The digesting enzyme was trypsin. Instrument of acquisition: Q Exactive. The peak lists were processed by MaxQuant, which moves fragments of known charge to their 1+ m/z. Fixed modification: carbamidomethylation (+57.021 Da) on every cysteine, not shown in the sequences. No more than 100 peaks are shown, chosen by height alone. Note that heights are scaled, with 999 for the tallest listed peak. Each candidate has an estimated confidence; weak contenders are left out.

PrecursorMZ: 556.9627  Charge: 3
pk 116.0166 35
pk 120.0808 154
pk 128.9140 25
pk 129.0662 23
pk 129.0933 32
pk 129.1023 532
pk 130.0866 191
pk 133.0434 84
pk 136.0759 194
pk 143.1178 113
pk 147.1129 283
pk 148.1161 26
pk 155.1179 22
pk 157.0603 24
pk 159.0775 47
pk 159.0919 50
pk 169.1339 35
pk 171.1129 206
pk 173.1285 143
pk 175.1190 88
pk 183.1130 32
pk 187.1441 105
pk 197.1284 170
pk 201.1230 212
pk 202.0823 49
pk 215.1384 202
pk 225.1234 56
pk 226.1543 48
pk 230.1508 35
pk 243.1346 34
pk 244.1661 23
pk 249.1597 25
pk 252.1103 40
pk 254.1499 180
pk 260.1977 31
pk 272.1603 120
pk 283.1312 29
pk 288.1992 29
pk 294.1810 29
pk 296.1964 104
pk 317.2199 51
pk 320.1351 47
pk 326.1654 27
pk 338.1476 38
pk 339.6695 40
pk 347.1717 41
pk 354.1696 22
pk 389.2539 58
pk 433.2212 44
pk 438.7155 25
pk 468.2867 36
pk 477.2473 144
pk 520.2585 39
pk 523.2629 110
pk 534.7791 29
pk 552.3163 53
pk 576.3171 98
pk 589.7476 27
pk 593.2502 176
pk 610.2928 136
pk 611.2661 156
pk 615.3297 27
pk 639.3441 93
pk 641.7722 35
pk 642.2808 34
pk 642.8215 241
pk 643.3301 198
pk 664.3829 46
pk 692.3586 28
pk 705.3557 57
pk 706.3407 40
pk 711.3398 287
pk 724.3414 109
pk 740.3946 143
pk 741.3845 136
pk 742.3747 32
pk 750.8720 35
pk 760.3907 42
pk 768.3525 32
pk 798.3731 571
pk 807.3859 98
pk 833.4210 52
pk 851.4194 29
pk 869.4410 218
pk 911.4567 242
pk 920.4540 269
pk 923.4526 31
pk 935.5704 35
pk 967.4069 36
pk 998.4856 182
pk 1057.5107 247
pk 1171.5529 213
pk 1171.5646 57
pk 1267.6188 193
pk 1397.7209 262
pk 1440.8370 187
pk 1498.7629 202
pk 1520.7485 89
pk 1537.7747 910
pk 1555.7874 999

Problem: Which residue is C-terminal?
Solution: Lysine [K].

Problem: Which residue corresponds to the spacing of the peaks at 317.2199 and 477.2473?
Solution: The two peaks differ by 160.0274; this matches cysteine (C) with carbamidomethylation, residue mass 160.0306.

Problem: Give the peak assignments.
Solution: y1 147.1129; y2 260.1977; y3 317.2199; y4 477.2473; y5 576.3171; y6 705.3557; y7 833.4210; y8 920.4540; y9 1057.5107; y10 1171.5529; y11++ 642.8215; y12 1397.7209; y13 1498.7629; y14 1555.7874; b2 171.1129; b3 272.1603; y1-H2O 129.1023; y1-NH3 130.0866; y9-H2O++ 520.2585; y11-NH3 1267.6188; y14-H2O 1537.7747; b3-H2O 254.1499; a2 143.1178; a3 244.1661; internal GT 159.0775; internal TL-CO 187.1441; internal TL-H2O 197.1284; internal TL 215.1384; internal NH 252.1103; imm. C(cam) 133.0434; y1 M+1 148.1161

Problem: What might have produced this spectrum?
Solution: IGTLLNHSQEVCGLK
Confidence in the match: near certain

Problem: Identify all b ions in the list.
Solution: b2 and b3.

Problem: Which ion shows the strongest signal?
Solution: The signal at m/z 1555.7874 corresponds to y14, namely the last 14 residues (GTLLNHSQEVCGLK), charge 1+.

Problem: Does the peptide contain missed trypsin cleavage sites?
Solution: Missed cleavages: none.

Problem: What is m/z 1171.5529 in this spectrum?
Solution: mz=1171.5529; ion=y10; description=the last 10 residues (NHSQEVCGLK), charge 1+